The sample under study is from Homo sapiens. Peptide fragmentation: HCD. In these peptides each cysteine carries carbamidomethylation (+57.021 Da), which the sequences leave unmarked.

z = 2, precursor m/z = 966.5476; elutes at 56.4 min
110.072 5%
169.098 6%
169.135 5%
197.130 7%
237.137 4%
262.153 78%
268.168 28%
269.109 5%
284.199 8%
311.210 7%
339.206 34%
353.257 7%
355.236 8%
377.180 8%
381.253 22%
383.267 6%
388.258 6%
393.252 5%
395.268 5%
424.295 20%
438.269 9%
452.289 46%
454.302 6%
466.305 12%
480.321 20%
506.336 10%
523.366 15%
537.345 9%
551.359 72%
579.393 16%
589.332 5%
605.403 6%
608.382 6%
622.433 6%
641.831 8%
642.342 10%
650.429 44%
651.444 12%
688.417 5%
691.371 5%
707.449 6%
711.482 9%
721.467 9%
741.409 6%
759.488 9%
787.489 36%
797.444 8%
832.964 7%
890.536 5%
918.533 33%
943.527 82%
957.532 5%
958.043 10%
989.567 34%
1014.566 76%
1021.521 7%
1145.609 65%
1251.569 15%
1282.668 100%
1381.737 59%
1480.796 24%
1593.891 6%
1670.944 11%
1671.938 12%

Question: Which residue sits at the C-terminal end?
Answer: Arginine, symbol R.

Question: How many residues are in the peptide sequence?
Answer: Residues: 19.

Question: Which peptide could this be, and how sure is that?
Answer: APVALVVHMAPASVLVDSR [99%]

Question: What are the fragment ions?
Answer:
y2+	262.153
y3+	377.180
y5+	589.332
y9+	943.527
y10+	1014.566
y11+	1145.609
y12+	1282.668
y12++	641.831
y13+	1381.737
y13++	691.371
y14+	1480.796
y15+	1593.891
y15++	797.444
y16++	832.964
b2+	169.098
b3+	268.168
b4+	339.206
b5+	452.289
b6+	551.359
b7+	650.429
b8+	787.489
b9+	918.533
b10+	989.567
b17+	1670.944
a4+	311.210
a5+	424.295
a6+	523.366
a7+	622.433
a9+	890.536
p-NH3++	958.043
internal PV-CO	169.135
internal PV	197.130
internal VH	237.137
internal HM	269.109
internal VAL	284.199
internal PVAL	381.253
internal VALV	383.267
internal PVALV	480.321
internal PVALVV	579.393
immonium H	110.072
b17+ isotope	1671.938

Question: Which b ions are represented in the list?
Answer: b2, b3, b4, b5, b6, b7, b8, b9, b10 and b17.

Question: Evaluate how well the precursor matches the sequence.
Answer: The calculated m/z equals 966.5404; accordingly, the error equals +7.4 ppm.